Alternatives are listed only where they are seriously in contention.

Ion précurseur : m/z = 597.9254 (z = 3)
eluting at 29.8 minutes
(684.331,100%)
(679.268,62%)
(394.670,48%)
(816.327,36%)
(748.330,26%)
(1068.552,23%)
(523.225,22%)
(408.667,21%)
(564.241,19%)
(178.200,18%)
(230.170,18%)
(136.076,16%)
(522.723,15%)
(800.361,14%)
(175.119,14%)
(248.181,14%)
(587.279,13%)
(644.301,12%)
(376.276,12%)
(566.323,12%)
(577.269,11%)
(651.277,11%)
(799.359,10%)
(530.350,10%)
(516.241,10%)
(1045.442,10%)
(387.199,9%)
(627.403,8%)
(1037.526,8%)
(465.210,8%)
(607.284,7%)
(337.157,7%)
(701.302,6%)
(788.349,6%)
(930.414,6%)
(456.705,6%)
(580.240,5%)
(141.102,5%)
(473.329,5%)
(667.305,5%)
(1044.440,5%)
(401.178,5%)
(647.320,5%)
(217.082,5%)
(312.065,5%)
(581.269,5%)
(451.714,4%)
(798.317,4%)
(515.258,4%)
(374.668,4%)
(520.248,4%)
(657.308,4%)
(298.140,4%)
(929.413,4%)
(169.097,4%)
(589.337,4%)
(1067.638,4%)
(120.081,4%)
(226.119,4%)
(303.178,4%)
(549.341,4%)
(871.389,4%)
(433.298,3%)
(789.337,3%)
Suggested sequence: DERYDHLDPAEM(ox)ER, 99%
Explained intensity: 53%
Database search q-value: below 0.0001
Protein: Heat shock 70 kDa protein 4L (Hspa4l, P48722)
Species: Mus musculus
Observed mass: 1790.754 Da
Peaks accounted for:
175.12,y1 +R
580.24,y4 +EM(ox)E
651.28,y5 +A
748.33,y6 +P
374.67,y6^2
401.18,b3 +DER
564.24,b4 +Y
679.27,b5 +D
816.33,b6 +H
408.67,b6^2
929.41,b7 +L
465.21,b7^2
1044.44,b8 +D
522.72,b8^2
387.20,y3-CH4SO
516.24,y4-CH4SO
587.28,y5-CH4SO
684.33,y6-CH4SO
799.36,y7-CH4SO
798.32,b6-H2O
217.08,a2
298.14,internal PAE
136.08,Imm-Y

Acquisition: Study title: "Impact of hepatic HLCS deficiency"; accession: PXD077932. Organism of origin: Mus musculus. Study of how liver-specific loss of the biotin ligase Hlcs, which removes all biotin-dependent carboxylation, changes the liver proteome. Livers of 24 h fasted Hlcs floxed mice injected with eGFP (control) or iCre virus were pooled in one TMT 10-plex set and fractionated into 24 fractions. Sample details: run type: fraction series; material: liver; genotype: Hlcs floxed; time: 24 h fasted; tmt mix: eGFP-injected control and iCre-injected Hlcs liver knockout; fraction: 15. The protease here was trypsin. Run on Orbitrap Fusion Lumos, fragmented with HCD.